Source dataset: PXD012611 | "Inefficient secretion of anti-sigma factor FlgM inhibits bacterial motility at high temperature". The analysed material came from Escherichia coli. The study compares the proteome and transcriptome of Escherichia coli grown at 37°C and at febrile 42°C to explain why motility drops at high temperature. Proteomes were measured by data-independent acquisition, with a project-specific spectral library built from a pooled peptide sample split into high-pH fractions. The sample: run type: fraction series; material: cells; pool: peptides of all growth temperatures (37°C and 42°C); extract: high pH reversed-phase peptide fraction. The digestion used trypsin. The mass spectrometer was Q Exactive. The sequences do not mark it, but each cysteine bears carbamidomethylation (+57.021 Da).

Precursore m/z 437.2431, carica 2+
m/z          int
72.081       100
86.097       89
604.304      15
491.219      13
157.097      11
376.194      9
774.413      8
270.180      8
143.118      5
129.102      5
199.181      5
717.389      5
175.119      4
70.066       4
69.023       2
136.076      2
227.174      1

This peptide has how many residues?
A total of 8 residues.

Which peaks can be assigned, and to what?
{"Imm-V": 72.08, "Imm-L/I": 86.10, "a2": 129.10, "b2": 157.10, "y1": 175.12, "internal-LL-CO": 199.18, "internal-LL": 227.17, "b3": 270.18, "y3": 376.19, "y4": 491.22, "y5": 604.30, "y6": 717.39, "y7": 774.41}

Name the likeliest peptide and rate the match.
VGLLDNSR, 99%

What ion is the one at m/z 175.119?
m/z 175.119 corresponds to y1, i.e. the last residue (R), charge 1+.